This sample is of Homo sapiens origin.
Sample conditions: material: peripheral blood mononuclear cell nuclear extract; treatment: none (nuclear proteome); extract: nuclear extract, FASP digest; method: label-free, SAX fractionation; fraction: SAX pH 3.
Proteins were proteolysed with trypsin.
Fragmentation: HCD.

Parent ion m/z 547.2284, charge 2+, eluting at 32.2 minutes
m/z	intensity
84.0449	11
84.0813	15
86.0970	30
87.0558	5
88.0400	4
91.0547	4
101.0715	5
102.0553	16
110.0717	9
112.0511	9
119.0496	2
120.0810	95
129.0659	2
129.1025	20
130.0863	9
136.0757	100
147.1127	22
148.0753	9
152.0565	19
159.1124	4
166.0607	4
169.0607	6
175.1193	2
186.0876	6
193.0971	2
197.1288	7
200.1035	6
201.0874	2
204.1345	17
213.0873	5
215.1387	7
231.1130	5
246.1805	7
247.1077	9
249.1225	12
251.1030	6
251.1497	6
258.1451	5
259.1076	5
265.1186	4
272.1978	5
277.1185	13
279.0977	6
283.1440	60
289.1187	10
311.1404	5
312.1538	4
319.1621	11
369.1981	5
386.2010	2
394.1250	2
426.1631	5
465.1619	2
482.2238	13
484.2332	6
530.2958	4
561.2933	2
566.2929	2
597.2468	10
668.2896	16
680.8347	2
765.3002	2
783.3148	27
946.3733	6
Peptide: FYDAN[Deamidated]YDGK
Estimated probability: 99%
PTMs: deamidation on N5
Mass error: +2.0 ppm
Precursor neutral mass: 1092.442 Da
Fragment matches: 84.0813 imm K-17 | 88.0400 imm D | 120.0810 imm F | 129.1025 y1-18 | 130.0863 y1-17 | 136.0757 imm Y | 147.1127 y1 | 204.1345 y2 | 251.1030 YD-28 internal | 279.0977 YD internal | 283.1440 a2 | 311.1404 b2 | 319.1621 y3 | 394.1250 N[Deamidated]YD internal | 426.1631 b3 | 465.1619 YDAN[Deamidated] internal | 482.2238 y4 | 597.2468 y5 | 668.2896 y6 | 765.3002 y7-18 | 783.3148 y7 | 946.3733 y8